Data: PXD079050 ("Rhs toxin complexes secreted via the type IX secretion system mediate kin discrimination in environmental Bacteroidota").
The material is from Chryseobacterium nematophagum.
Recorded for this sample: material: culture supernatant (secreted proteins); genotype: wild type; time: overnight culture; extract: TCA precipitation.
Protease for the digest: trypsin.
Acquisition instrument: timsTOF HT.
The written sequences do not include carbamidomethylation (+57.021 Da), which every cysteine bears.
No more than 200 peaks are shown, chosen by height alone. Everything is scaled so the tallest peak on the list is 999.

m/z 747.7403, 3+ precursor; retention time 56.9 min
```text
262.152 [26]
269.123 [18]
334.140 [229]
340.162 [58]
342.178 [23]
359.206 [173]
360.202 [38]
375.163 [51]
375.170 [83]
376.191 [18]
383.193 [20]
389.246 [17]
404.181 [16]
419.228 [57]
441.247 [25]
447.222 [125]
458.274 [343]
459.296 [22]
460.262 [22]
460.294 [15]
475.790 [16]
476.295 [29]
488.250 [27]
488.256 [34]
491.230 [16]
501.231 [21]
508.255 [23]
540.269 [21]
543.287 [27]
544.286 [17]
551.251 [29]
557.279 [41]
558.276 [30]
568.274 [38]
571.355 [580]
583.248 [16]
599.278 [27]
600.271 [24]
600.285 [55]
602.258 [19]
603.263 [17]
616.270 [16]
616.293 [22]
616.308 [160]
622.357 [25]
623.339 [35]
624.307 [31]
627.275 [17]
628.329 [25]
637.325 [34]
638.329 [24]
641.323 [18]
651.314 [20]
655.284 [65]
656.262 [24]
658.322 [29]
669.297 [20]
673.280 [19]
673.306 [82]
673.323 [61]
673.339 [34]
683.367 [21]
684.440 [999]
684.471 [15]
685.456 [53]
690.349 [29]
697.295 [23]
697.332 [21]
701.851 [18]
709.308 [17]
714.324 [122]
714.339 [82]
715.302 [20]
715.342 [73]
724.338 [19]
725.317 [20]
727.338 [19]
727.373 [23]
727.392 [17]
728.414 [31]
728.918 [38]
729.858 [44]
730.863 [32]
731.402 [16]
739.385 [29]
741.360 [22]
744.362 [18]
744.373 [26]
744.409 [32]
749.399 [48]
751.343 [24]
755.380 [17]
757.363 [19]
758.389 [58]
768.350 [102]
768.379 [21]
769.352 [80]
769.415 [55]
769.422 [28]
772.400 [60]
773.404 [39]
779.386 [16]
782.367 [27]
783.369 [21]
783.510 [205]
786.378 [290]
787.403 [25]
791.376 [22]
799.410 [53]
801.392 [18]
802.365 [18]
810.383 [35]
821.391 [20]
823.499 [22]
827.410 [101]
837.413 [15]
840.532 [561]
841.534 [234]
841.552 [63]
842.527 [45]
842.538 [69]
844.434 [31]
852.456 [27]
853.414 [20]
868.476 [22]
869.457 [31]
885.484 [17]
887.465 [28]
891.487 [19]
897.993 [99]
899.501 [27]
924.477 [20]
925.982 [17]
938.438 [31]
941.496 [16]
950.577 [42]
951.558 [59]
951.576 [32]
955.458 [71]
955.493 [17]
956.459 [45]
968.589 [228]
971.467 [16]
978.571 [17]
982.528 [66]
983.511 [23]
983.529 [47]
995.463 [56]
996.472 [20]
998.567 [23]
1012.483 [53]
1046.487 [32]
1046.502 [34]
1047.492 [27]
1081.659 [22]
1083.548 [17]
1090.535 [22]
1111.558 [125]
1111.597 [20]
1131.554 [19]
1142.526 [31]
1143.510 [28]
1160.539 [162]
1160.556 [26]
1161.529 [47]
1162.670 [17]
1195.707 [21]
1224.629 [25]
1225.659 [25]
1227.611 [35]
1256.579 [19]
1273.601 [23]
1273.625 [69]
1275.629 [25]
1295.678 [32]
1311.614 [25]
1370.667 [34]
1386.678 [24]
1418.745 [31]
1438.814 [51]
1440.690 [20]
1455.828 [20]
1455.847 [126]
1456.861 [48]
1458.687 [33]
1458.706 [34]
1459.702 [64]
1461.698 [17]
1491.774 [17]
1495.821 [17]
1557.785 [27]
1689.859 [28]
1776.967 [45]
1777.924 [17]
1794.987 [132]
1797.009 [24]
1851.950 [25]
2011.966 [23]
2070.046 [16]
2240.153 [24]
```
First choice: AFDLPNGAPYNLQGVIIVPSR
Match confidence: 99%
PTMs: none; Elemental formula: C103H161N27O29; Calculated mass: 2240.1954 Da; Mass error: +1.7 ppm; Backbone bonds with an ion: 14 of 20; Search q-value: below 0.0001; Residues whose order the peaks leave open: A1-D3, P5-N6, G7-A8, P9-Y10, S20-R21
Fragment ions:
262.152 → y2
359.206 → y3
458.274 → y4
571.355 → y5
684.440 → y6
783.510 → y7
840.532 → y8
968.589 → y9
1195.707 → y11
1455.847 → y13
728.414 → y13^2+
1794.987 → y17
897.993 → y17^2+
334.140 → b3
447.222 → b4
658.322 → b6
786.378 → b8
1046.487 → b10
1160.539 → b11
1273.625 → b12
1458.706 → b14
1557.785 → b15
342.178 → y3-17
441.247 → y4-17
823.499 → y8-17
950.577 → y9-18
951.558 → y9-17
475.790 → y9-18^2+
1438.814 → y13-17
1776.967 → y17-18
697.332 → b7-18
1142.526 → b11-18
1143.510 → b11-17
1440.690 → b14-18
419.228 → a4
758.389 → a8
269.123 → internal-PNG
340.162 → internal-PNGA
375.170 → internal-PYN
488.250 → internal-PYNL
616.308 → internal-PYNLQ
728.918 → y13^2+ M+1
841.534 → y8 M+1
842.538 → y8 M+2
951.576 → y9-18 M+1
1047.492 → b10 M+1
1456.861 → y13 M+1